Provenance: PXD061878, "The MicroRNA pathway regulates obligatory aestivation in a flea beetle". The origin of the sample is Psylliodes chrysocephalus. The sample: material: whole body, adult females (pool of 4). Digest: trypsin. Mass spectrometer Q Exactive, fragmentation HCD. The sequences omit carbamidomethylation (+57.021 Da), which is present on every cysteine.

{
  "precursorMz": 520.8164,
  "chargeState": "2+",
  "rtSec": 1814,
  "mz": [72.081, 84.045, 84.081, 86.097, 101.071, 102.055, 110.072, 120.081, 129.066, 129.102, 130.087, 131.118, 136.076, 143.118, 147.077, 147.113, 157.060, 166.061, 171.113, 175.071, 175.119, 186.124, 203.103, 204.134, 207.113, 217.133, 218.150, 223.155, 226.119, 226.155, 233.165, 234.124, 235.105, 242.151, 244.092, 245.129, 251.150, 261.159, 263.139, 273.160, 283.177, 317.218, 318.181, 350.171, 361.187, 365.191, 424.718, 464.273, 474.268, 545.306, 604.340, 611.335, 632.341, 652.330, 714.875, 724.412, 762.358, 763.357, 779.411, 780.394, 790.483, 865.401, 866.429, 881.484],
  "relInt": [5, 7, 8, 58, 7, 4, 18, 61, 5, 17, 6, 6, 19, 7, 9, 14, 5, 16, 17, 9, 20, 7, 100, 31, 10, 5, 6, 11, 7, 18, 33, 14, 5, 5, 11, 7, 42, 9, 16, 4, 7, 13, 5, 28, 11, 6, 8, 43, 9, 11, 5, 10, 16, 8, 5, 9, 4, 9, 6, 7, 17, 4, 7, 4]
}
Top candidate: LHNVFIIGK (99%)
Calculated mass: 1039.6179 Da
Matched intensity: 43%
Bonds covered: 7 of 8
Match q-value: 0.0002
Peak identities: 120.081 [immonium F]; 86.097 [immonium L/I]; 464.273 [y8++]; 251.150 [b2]; 204.134 [y2]; 110.072 [immonium H]; 790.483 [y7]; 129.102 [y1-H2O]; 147.113 [y1]; 317.218 [y3]; 361.187 [int(NVF)]; 223.155 [a2]; 611.335 [b5]; 724.412 [b6]; 474.268 [int(NVFI)]; 84.081 [immonium K-NH3]; 186.124 [y2-H2O]; 365.191 [b3]; 130.087 [y1-NH3]; 72.081 [immonium V]